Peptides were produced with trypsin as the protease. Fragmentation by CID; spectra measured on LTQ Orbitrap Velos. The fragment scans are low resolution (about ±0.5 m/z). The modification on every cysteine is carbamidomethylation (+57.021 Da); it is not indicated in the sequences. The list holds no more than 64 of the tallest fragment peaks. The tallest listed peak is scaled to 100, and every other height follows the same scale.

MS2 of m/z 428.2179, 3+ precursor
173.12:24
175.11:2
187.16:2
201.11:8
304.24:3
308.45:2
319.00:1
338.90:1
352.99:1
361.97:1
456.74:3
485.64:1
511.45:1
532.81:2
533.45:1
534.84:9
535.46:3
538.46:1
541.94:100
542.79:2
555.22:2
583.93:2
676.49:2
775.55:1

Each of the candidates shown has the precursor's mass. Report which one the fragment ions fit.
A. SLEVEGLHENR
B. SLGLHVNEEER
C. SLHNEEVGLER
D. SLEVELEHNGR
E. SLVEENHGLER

B
Matched fragment ions of the b and y series: 4 for A, 9 for B, 5 for C, 5 for D and 5 for E.

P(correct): 99%
Annotation:
a2+	173.12
b2+	201.11
y7++	456.74
y9-H2O++	532.81
y9++	541.94